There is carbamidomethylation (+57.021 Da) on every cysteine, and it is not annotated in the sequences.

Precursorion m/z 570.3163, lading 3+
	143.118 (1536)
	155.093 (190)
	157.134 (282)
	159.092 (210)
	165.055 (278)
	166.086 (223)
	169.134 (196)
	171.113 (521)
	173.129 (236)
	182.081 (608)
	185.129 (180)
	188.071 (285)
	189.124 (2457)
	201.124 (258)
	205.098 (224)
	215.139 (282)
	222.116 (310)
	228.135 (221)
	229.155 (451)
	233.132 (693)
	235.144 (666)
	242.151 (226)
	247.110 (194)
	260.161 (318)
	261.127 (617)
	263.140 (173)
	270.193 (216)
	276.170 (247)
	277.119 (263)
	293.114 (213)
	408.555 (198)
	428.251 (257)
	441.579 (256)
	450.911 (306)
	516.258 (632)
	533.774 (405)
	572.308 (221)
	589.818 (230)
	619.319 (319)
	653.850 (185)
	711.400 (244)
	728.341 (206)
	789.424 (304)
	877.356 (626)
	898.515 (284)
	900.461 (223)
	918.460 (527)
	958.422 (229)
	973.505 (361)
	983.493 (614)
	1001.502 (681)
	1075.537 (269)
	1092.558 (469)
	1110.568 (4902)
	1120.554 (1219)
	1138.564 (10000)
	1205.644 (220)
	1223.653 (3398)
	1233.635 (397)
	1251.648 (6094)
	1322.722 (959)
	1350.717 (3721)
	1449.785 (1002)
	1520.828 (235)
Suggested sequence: LRKDSEGNTHIVVAGL
Confidence in the match: 99%
Modified residues: none; Elemental formula: C73H125N23O24; Theoretical neutral mass: 1707.9268 Da; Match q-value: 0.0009; Source protein: RING-type domain-containing protein (CELE_T20F5.7, P91483)
Peak assignments: y2-H2O (171.11), y2 (189.12), int(VAG) (228.14), y3-H2O (242.15), y3 (260.16), b2 (270.19), y12-H2O^2 (589.82), b15^2 (789.42), b8 (900.46), a9 (973.51), b9-H2O (983.49), b9 (1001.50), a10 (1110.57), b10-H2O (1120.55), b10 (1138.56), a11 (1223.65), b11-H2O (1233.64), b11 (1251.65), a12 (1322.72), b12 (1350.72), b13 (1449.79), b14 (1520.83)

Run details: Sample from Caenorhabditis elegans. Sample conditions: strain: syp-4::ha(ie29); gfp::cosa-1(meIs8); genotype: HA-tagged SYP-4, GFP-tagged COSA-1; material: meiotic nuclei from germline; time: young adult (48 hours after L1); medium: peptone-enriched nematode growth medium with E. coli OP50; treatment: bait: anti-HA antibody (SYP-4::HA); extract: anti-HA immunoprecipitation, in-gel digestion. Proteolytic enzyme: chymotrypsin.